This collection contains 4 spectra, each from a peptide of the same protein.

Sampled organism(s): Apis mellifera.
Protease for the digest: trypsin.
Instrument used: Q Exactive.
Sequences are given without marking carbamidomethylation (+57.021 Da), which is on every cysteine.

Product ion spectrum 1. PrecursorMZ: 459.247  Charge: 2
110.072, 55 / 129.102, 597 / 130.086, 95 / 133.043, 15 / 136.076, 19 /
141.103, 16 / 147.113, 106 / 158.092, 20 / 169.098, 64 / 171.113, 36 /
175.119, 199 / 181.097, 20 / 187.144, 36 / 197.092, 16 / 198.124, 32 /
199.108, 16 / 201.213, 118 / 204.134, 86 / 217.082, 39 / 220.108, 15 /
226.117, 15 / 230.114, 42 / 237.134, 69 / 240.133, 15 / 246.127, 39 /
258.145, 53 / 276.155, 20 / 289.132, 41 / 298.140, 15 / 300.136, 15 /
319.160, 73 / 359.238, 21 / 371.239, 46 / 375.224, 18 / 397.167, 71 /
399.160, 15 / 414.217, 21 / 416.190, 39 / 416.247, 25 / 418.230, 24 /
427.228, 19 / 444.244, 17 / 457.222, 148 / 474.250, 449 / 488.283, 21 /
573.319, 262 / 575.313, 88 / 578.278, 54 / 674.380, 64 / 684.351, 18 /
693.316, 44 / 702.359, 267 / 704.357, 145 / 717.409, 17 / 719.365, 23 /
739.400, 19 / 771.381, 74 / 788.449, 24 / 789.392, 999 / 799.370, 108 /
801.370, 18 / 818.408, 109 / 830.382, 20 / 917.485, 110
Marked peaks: 789.392 = y(7); 474.250 = y(4); 702.359 = y(6); 573.319 = y(5); 175.119 = y(1); 457.222 = y(4)-NH3; 917.485 = prec; 771.381 = y(7)-H2O; 169.098 = internal PA; 289.132 = y(2)-NH3; 217.082 = internal SE; 198.124 = b(2)-H2O; 416.247 = a(4); 158.092 = y(1)-NH3; 684.351 = y(6)-H2O; 444.244 = b(4); 199.108 = b(2)-NH3; 141.103 = internal PA-CO; 300.136 = internal PAM
Putative peptide: KSEVPAMR - high, 99%

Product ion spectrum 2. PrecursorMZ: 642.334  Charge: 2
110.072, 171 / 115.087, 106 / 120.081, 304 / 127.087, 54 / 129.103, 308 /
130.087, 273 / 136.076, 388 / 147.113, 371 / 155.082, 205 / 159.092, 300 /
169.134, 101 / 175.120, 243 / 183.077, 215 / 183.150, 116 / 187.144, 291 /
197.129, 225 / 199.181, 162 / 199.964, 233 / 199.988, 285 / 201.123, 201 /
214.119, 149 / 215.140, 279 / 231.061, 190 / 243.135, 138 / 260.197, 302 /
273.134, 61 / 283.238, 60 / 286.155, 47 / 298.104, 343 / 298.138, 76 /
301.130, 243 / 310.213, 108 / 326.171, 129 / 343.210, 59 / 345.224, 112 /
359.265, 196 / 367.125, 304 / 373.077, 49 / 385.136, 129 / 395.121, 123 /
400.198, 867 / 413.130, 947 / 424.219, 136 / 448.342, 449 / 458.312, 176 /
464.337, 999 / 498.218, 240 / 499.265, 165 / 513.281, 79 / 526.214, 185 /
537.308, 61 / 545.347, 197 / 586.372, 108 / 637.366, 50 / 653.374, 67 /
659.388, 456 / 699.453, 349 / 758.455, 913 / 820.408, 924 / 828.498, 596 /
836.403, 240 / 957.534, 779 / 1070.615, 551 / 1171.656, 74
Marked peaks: 413.130 = b(4); 758.455 = y(6); 400.198 = internal VNW; 659.388 = y(5); 147.113 = y(1); 298.104 = b(3); 129.103 = y(1)-H2O; 260.197 = y(2); 159.092 = imm W; 130.087 = y(1)-NH3; 498.218 = a(5); 183.077 = b(2); 155.082 = a(2); 545.347 = y(4); 359.265 = y(3); 526.214 = b(5); 499.265 = internal VNWV; 385.136 = a(4); 395.121 = b(4)-H2O; 513.281 = internal IVNW
Putative peptide: (-17.03)-QADDIVNWVIK - high, 99%

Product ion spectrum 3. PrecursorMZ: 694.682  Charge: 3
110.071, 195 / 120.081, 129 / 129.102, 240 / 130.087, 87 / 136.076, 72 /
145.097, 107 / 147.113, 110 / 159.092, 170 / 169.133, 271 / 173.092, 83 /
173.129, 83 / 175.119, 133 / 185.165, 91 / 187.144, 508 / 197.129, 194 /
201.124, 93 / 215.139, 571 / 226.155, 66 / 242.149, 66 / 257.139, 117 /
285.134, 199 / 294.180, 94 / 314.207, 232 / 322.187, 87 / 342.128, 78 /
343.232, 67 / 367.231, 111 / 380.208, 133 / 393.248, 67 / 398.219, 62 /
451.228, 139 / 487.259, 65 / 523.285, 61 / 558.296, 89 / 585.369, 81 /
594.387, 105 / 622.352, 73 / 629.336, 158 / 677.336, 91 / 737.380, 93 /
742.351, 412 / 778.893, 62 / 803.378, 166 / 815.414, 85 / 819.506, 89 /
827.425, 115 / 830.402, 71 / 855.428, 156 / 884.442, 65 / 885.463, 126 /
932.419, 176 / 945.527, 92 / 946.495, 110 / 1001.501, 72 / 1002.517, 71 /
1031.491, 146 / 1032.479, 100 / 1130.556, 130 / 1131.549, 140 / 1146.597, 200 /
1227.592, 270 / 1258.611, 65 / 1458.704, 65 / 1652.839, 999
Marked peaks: 742.351 = b(6); 1227.592 = y(10); 129.102 = y(1)-H2O; 285.134 = b(2); 110.071 = imm H; 159.092 = imm W; 855.428 = b(7); 380.208 = b(3)-H2O; 1130.556 = y(9); 120.081 = imm F; 257.139 = a(2); 147.113 = y(1); 130.087 = y(1)-NH3; 585.369 = y(5); 342.128 = internal PED; 1001.501 = y(8); 343.232 = y(3); 398.219 = b(3)
Putative peptide: HFLTQDLPEDWDKNPVK - high, 99%
Probable second peptide in the scan: TIVIPPSLQVVEGHSAEFR, charge 3, m/z 693.71; its peaks: 175.119 = y(1); 215.139 = b(2); 314.207 = b(3); 322.187 = y(2); 451.228 = y(3); 803.378 = y(7); 932.419 = y(8); 1031.491 = y(9); 1258.611 = y(11); 1652.839 = y(15)

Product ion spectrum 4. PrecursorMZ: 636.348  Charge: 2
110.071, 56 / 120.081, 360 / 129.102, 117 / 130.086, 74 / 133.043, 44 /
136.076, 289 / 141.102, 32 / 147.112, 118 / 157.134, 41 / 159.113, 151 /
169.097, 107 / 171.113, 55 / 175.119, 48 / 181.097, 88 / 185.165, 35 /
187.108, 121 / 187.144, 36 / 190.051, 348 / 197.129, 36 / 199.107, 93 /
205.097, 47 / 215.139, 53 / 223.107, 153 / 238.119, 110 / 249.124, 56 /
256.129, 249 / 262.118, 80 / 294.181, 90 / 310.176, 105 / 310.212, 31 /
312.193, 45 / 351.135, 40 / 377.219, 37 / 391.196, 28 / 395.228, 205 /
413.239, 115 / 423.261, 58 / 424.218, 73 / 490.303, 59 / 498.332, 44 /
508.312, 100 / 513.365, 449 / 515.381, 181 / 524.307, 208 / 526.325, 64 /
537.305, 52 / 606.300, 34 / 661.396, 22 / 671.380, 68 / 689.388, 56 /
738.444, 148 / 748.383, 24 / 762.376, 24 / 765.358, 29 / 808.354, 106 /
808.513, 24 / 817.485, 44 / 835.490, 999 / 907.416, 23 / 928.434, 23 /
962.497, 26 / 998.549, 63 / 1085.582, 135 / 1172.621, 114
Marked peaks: 835.490 = y(7); 136.076 = imm Y; 256.129 = b(3)-H2O; 524.307 = y(4); 159.113 = a(2); 738.444 = y(6); 1085.582 = y(9); 187.108 = b(2); 147.112 = y(1); 129.102 = y(1)-H2O; 413.239 = internal PTIT; 1172.621 = y(10); 169.097 = b(2)-H2O; 310.176 = y(2); 199.107 = internal PT; 294.181 = internal PTI-H2O; 181.097 = internal PT-H2O; 130.086 = y(1)-NH3; 526.325 = internal PTITL; 998.549 = y(8); 423.261 = y(3); 689.388 = internal PTITLY; 171.113 = internal PT-CO; 215.139 = internal TI; 312.193 = internal PTI; 817.485 = y(7)-H2O; 187.144 = internal TI-CO; 197.129 = internal TI-H2O; 748.383 = b(7)
Putative peptide: VSSYPTITLYK - high, 99%

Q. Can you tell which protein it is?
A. Protein disulfide-isomerase (LOC551435, A0A7M7SQD3).

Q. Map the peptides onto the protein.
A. QADDIVNWVIK (119-129), KSEVPAMR (307-314), HFLTQDLPEDWDKNPVK (352-368), VSSYPTITLYK (435-445).

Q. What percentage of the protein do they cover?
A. They account for 47 of the protein's 495 residues (9%).